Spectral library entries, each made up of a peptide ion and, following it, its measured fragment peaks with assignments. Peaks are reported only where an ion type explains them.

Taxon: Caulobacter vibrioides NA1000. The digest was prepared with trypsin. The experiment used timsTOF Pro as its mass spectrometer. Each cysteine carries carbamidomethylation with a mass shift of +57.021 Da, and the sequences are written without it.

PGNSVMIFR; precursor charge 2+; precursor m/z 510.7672
251.113/0.02 = b_3-H2O
252.100/0.02 = b_3-NH3
269.126/0.11 = b_3
322.188/0.04 = y_2
338.146/0.09 = b_4-H2O
356.154/0.07 = b_4
435.271/0.09 = y_3
437.213/0.09 = b_5-H2O
438.198/0.04 = b_5-NH3
455.221/0.03 = b_5
501.755/0.16 = precursor-H2O^2
566.311/0.50 = y_4
586.270/0.03 = b_6
665.380/0.34 = y_5
752.412/0.37 = y_6
846.421/0.04 = b_8
849.429/0.11 = y_7-NH3
866.456/0.44 = y_7
906.450/0.16 = y_8-NH3
923.476/0.98 = y_8
1020.529/1.00 = precursor
How sure: 0.99

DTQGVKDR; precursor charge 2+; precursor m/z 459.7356
290.145/0.05 = y_2
402.221/0.09 = y_7^2
418.241/0.19 = y_3
517.303/0.10 = y_4
574.330/1.00 = y_5
684.373/0.15 = y_6-H2O
685.364/0.42 = y_6-NH3
702.387/0.38 = y_6
918.464/0.72 = precursor
How sure: 0.99

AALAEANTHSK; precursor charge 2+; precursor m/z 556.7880
256.167/0.14 = b_3
299.207/0.08 = a_4
327.204/0.11 = b_4
353.197/0.07 = y_3-H2O
371.206/0.16 = y_3
429.211/0.41 = y_8^2
440.190/0.07 = NTHS internal
477.240/0.07 = y_9-NH3^2
485.750/0.08 = y_9^2
586.301/0.09 = y_5
640.316/0.14 = y_6-NH3
657.331/1.00 = y_6
768.359/0.22 = y_7-H2O
786.372/0.96 = y_7
839.397/0.16 = y_8-H2O
857.407/0.90 = y_8
970.493/0.24 = y_9
How sure: 0.99